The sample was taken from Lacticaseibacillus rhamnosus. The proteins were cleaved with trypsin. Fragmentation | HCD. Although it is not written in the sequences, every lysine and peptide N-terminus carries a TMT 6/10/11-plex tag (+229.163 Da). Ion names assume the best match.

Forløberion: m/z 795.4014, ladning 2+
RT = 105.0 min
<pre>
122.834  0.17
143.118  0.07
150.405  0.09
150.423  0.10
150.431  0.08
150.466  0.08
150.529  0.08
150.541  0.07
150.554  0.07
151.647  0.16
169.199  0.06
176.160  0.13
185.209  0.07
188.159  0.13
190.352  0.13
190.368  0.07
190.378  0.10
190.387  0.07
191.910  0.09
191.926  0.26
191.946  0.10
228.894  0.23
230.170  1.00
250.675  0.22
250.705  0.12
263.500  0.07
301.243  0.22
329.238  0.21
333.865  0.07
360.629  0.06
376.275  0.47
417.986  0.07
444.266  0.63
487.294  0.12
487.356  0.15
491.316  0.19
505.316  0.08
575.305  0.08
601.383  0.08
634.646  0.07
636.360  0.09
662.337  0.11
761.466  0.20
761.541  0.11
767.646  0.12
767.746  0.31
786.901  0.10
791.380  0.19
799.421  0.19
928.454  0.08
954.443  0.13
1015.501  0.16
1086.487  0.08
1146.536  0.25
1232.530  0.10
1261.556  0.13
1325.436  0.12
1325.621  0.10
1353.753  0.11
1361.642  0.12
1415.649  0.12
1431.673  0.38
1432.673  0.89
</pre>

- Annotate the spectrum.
  - 376.275: y1
- 505.316: y2
- 636.360: y3
- 799.421: y4
- 1015.501: y6
- 1146.536: y7
- 1261.556: y8
- 329.238: b1
- 444.266: b2
- 575.305: b3
- 662.337: b4
- 791.380: b5
- 954.443: b6
- 301.243: a1
- 230.170: tag ion

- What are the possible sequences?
  VDMSEYMEK
Estimated probability: 0.99

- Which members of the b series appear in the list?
  b1, b2, b3, b4, b5 and b6.